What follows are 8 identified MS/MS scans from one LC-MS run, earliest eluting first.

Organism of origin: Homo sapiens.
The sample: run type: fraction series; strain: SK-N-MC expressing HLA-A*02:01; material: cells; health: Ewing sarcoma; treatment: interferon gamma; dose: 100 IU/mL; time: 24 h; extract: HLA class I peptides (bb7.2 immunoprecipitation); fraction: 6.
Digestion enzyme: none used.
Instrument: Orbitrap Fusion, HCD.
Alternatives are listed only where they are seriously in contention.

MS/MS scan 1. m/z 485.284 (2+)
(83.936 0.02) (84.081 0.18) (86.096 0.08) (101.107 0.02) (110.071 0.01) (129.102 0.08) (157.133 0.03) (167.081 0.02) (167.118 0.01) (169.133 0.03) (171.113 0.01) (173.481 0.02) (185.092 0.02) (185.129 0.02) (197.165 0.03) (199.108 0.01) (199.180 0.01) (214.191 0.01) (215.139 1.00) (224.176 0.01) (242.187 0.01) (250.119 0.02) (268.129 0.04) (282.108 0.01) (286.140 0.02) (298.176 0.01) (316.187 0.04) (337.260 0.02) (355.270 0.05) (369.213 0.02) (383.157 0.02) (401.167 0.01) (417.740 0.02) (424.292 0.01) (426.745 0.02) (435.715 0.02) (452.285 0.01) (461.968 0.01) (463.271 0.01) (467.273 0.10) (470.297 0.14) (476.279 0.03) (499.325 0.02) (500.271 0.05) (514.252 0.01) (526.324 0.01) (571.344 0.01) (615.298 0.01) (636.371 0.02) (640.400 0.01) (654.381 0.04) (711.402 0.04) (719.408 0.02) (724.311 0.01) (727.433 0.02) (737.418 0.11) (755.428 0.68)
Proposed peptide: KLLDPSTPV (very high, 99%)
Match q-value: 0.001
Protein's organism: Homo sapiens
Ions assigned:
- 84.081: immonium K-NH3
- 86.096: immonium L/I
- 101.107: a1
- 167.081: int PS-H2O
- 171.113: int TP-CO
- 185.092: int PS
- 199.108: int TP
- 214.191: a2
- 215.139: y2
- 224.176: b2-H2O
- 242.187: b2
- 268.129: int PST-H2O
- 286.140: int PST
- 298.176: y3-H2O
- 316.187: y3
- 337.260: b3-H2O
- 355.270: b3
- 369.213: b7-H2O^2
- 401.167: int DPST
- 417.740: b8-H2O^2
- 426.745: b8^2
- 452.285: b4-H2O
- 470.297: b4
- 476.279: precursor-H2O^2
- 500.271: y5
- 615.298: y6
- 636.371: b6-H2O
- 654.381: b6
- 727.433: a7
- 737.418: b7-H2O
- 755.428: b7

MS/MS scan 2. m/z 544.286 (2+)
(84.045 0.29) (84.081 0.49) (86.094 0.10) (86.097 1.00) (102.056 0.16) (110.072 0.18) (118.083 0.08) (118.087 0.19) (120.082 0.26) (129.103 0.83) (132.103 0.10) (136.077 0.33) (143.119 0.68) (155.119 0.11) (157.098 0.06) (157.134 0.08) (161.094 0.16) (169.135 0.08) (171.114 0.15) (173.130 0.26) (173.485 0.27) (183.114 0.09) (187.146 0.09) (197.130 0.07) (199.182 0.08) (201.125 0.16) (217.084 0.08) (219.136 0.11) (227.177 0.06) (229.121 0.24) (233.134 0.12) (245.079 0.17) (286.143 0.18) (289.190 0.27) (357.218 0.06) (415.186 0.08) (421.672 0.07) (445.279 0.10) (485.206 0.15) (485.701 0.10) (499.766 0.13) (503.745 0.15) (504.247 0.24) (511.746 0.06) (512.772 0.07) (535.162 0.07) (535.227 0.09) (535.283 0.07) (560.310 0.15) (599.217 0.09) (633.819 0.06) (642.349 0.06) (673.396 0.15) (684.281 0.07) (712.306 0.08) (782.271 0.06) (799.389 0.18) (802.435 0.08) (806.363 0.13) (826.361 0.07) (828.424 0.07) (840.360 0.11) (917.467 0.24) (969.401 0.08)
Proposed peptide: GLDELDGVKAA (very high, 99%)
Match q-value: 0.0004
Protein's organism: Homo sapiens
Ions assigned:
- 84.045: immonium E-H2O
- 84.081: immonium K-NH3
- 86.097: immonium L/I
- 102.056: immonium E
- 143.119: a2
- 161.094: y2
- 171.114: b2
- 286.143: b3
- 289.190: y3
- 415.186: b4
- 445.279: y5
- 499.766: b10^2
- 535.283: precursor-H2O^2
- 560.310: y6
- 673.396: y7
- 799.389: b8
- 802.435: y8
- 917.467: y9

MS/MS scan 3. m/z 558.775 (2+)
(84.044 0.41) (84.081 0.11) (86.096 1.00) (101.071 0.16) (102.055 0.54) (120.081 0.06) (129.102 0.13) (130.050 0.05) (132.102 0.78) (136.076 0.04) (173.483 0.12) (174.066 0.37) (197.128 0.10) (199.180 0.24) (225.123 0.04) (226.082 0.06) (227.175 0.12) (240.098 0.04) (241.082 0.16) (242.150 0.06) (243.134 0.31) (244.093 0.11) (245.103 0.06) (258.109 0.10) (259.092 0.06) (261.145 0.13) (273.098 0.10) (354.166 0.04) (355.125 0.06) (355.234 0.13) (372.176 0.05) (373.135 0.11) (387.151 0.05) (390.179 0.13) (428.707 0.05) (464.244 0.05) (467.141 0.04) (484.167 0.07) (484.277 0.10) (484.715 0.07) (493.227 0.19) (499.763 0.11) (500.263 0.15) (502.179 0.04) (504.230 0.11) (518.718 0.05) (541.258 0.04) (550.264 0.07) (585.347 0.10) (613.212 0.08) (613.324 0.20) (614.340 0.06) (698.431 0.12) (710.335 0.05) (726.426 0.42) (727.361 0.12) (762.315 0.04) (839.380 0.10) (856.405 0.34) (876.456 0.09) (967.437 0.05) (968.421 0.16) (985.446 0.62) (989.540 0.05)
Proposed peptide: LLQEENEEL (very high, 99%)
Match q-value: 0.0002
Protein's organism: Homo sapiens
Ions assigned:
- 84.044: immonium E-H2O
- 86.096: immonium L/I
- 101.071: immonium Q
- 102.055: immonium E
- 132.102: y1
- 199.180: a2
- 226.082: int EN-H2O
- 227.175: b2
- 240.098: int QE-H2O
- 241.082: int EE-H2O
- 242.150: int LQ
- 243.134: y2-H2O
- 244.093: int EN
- 258.109: int QE
- 259.092: int EE
- 261.145: y2
- 355.125: int EEN-H2O
- 355.234: b3
- 372.176: y3-H2O
- 373.135: int EEN
- 387.151: int QEE
- 484.277: b4
- 502.179: int EENE
- 504.230: y4
- 550.264: precursor-NH3^2
- 613.324: b5
- 710.335: b6-NH3
- 727.361: b6
- 762.315: y6
- 839.380: b7-NH3
- 856.405: b7
- 967.437: b8-H2O
- 968.421: b8-NH3
- 985.446: b8

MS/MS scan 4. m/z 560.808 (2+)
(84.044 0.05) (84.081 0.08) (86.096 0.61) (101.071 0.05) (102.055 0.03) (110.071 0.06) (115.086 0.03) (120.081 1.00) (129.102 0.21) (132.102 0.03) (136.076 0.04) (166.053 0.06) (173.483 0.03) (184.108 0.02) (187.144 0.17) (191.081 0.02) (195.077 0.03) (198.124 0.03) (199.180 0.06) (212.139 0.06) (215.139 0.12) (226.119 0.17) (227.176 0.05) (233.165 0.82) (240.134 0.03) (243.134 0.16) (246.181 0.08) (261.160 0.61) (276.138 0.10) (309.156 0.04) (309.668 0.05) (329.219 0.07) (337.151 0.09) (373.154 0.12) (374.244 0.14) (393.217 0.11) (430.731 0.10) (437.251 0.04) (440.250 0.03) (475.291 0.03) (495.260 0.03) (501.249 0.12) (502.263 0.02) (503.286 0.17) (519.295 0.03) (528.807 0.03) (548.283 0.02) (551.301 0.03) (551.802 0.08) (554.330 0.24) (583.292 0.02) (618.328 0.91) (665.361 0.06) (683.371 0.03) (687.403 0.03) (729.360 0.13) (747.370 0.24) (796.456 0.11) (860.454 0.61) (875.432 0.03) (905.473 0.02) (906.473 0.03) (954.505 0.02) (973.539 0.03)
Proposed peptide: FLLEPQM(ox)KV (very high, 99%)
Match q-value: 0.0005
Protein's organism: Homo sapiens
Ions assigned:
- 84.044: immonium E-H2O
- 84.081: immonium K-NH3
- 86.096: immonium L/I
- 101.071: immonium Q
- 102.055: immonium E
- 120.081: immonium F
- 198.124: int PQ-CO
- 199.180: int LL-CO
- 215.139: int LE-CO
- 226.119: int PQ
- 227.176: int LL
- 233.165: a2
- 243.134: int LE
- 246.181: y2
- 261.160: b2
- 276.138: int M(ox)K
- 309.668: y5^2
- 329.219: y3-CH4SO
- 373.154: int PQM(ox)
- 374.244: b3
- 393.217: y3
- 430.731: y7^2
- 475.291: a4
- 501.249: int PQM(ox)K
- 502.263: b8^2
- 503.286: b4
- 528.807: precursor-CH4SO^2
- 551.802: precursor-H2O^2
- 554.330: y5-CH4SO
- 618.328: y5
- 683.371: y6-CH4SO
- 729.360: y6-H2O
- 747.370: y6
- 796.456: y7-CH4SO
- 860.454: y7
- 875.432: b7
- 973.539: y8

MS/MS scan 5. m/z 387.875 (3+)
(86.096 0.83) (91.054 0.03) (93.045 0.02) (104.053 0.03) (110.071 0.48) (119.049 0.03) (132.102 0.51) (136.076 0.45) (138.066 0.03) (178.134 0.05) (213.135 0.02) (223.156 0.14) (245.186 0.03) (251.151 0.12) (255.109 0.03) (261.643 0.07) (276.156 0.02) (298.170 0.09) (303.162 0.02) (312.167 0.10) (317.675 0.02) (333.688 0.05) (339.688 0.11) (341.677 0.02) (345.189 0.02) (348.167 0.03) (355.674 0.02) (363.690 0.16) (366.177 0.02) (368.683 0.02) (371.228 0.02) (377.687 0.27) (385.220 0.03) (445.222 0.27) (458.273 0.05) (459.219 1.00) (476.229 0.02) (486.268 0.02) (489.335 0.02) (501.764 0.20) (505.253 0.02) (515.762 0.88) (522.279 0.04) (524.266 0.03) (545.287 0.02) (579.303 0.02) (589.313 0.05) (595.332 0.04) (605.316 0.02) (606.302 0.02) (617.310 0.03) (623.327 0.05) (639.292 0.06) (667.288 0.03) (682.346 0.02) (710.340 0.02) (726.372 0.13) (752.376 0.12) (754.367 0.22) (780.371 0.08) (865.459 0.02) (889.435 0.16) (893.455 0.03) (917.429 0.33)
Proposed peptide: HLDRTMYLL (very high, 99%)
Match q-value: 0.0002
Protein's organism: Homo sapiens
Ions assigned:
- 86.096: immonium L/I
- 104.053: immonium M
- 110.071: immonium H
- 132.102: y1
- 136.076: immonium Y
- 223.156: a2
- 245.186: y2
- 251.151: b2
- 261.643: b4^2
- 303.162: b5-H2O^2
- 312.167: b5^2
- 348.167: b3-H2O
- 366.177: b3
- 368.683: b6-H2O^2
- 377.687: b6^2
- 385.220: int LDR
- 459.219: b7^2
- 486.268: int LDRT
- 505.253: b4-NH3
- 515.762: b8^2
- 522.279: b4
- 595.332: a5
- 605.316: b5-H2O
- 606.302: b5-NH3
- 623.327: b5
- 726.372: a6
- 754.367: b6
- 889.435: a7
- 893.455: y7-H2O
- 917.429: b7

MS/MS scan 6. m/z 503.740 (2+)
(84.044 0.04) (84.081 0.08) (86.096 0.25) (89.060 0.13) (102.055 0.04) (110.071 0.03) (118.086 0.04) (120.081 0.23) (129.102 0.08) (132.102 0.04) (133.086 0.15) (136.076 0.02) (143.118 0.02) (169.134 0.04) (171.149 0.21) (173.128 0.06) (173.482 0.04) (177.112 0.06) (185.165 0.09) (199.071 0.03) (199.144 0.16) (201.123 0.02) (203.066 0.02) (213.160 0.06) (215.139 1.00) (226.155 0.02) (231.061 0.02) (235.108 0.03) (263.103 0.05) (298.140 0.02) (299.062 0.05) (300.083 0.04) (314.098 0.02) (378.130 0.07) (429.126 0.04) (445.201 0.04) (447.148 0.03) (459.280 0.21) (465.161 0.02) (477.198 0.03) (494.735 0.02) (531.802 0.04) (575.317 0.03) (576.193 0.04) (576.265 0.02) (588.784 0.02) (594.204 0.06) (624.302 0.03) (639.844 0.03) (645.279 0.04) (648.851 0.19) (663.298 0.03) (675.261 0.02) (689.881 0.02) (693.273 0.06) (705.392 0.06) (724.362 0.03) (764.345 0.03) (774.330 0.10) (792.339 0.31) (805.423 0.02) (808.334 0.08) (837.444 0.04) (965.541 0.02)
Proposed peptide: VVFDDSEPV (very high, 99%)
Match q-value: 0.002
Ions assigned:
- 84.044: immonium E-H2O
- 102.055: immonium E
- 118.086: y1
- 120.081: immonium F
- 171.149: a2
- 199.144: b2
- 203.066: int DS
- 215.139: y2
- 231.061: int DD
- 235.108: int FD-CO
- 263.103: int FD
- 378.130: int FDD
- 465.161: int FDDS
- 477.198: int VFDD
- 494.735: precursor-H2O^2
- 576.265: b5
- 663.298: b6
- 764.345: a7
- 774.330: b7-H2O
- 792.339: b7
- 808.334: y7

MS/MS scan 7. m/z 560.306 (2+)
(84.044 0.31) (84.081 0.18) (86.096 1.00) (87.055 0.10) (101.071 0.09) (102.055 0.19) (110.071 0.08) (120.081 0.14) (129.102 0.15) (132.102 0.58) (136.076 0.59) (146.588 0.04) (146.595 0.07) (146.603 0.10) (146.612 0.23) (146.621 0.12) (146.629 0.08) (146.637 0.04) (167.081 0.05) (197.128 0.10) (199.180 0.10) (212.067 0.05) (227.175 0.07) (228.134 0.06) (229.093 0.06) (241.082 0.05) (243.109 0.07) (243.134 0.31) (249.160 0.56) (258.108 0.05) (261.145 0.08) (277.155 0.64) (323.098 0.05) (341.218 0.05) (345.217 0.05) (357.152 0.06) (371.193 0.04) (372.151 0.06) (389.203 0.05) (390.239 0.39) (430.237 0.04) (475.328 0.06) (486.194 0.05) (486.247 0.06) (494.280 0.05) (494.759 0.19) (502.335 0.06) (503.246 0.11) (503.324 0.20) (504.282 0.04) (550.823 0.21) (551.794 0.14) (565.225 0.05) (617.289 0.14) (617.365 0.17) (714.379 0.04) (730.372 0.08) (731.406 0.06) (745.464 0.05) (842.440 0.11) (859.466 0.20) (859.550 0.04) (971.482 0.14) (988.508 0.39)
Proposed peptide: YLLLNNQEL (very high, 99%)
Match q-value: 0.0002
Protein's organism: Homo sapiens
Ions assigned:
- 84.044: immonium E-H2O
- 86.096: immonium L/I
- 87.055: immonium N
- 101.071: immonium Q
- 102.055: immonium E
- 132.102: y1
- 136.076: immonium Y
- 199.180: int LL-CO
- 227.175: int LL
- 228.134: int LN
- 229.093: int NN
- 243.109: int NQ
- 243.134: y2-H2O
- 249.160: a2
- 258.108: int QE
- 261.145: y2
- 277.155: b2
- 341.218: int LLN
- 357.152: int NNQ
- 371.193: y3-H2O
- 372.151: int NQE
- 389.203: y3
- 390.239: b3
- 475.328: a4
- 486.194: int NNQE
- 503.246: y4
- 503.324: b4
- 551.794: precursor-NH3^2
- 617.289: y5
- 617.365: b5
- 714.379: b6-NH3
- 730.372: y6
- 731.406: b6
- 842.440: b7-NH3
- 859.466: b7
- 971.482: b8-NH3
- 988.508: b8

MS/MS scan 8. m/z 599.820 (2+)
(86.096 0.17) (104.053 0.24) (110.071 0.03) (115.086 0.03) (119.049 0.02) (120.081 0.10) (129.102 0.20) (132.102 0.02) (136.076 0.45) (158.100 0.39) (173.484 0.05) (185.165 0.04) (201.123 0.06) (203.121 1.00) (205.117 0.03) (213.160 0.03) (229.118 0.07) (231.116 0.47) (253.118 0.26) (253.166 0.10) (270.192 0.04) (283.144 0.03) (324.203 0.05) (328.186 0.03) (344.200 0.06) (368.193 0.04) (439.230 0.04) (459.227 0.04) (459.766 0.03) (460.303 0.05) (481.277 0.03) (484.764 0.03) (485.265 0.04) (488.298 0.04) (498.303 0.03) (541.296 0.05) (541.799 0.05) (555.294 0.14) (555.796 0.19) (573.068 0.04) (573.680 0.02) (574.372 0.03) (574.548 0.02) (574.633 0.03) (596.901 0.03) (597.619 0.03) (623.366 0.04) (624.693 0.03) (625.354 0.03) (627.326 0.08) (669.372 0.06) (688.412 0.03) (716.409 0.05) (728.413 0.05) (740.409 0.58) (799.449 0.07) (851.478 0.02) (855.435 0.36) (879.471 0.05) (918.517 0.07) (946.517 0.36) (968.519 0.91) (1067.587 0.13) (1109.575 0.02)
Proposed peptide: MVLDLRAFYA (very high, 99%)
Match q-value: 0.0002
Protein's organism: Homo sapiens
Ions assigned:
- 86.096: immonium L/I
- 104.053: immonium M
- 120.081: immonium F
- 136.076: immonium Y
- 185.165: int VL-CO
- 201.123: int LD-CO
- 203.121: a2
- 213.160: int VL
- 229.118: int LD
- 231.116: b2
- 253.118: y2
- 270.192: int LR
- 328.186: int VLD
- 344.200: b3
- 459.227: b4
- 484.764: y8^2
- 488.298: int LRAF
- 498.303: int LDLR
- 555.294: b9^2
- 627.326: y5
- 728.413: b6
- 740.409: y6
- 799.449: b7
- 855.435: y7
- 918.517: a8
- 946.517: b8
- 968.519: y8
- 1067.587: y9
- 1109.575: b9